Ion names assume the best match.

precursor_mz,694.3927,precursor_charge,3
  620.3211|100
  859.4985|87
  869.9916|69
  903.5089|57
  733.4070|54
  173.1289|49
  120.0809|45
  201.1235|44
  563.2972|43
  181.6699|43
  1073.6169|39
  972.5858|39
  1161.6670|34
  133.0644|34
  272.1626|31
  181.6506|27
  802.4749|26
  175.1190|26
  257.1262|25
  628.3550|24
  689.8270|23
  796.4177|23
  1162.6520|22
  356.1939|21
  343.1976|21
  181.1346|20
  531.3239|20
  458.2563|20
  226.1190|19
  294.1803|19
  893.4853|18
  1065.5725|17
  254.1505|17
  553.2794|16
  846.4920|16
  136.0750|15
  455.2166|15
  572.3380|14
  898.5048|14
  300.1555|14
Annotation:
| m/z | ion |
|---|---|
| 175.1190 | y1 +R |
| 563.2972 | y5 |
| 620.3211 | y6 +G |
| 733.4070 | y7 +I |
| 846.4920 | y8 +L |
| 903.5089 | y9 +G |
| 1073.6169 | y11 +GL |
| 869.9916 | y17(2+) |
| 201.1235 | b2 +TV |
| 272.1626 | b3 +A |
| 343.1976 | b4 +A |
| 796.4177 | b8 |
| 1065.5725 | b11 +VLG |
| 254.1505 | b3-H2O |
| 173.1289 | a2 |
| 294.1803 | int. PPV |
| 553.2794 | int. PPVC[Carbamidomethyl]V |
Shortlist:
1. TVAAPPVC[Carbamidomethyl]VLGLGLIGGSIMR (firm, 99%)
PTMs: carbamidomethylation on C8 | Calculated monoisotopic mass: 2080.1537 Da | Explained intensity: 51% | Backbone bonds with an ion: 12 of 20 | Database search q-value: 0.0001 | Protein match: Prephenate dehydrogenase (tyrA, O69721) | Measured neutral mass: 2080.156 Da

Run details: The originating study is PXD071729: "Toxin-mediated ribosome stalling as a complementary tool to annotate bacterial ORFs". The specimen is from Mycobacterium tuberculosis H37Rv. The study uses induction of the ribosome-stalling toxin VapC4 in Mycobacterium tuberculosis to find newly synthesized proteins and help annotate open reading frames. A vapC4 expression plasmid was induced (or not) with anhydrotetracycline in a parental strain and a vapBC4 deletion strain, and nascent proteins were labelled and enriched. The protease used was trypsin. Instrument used: Orbitrap Eclipse.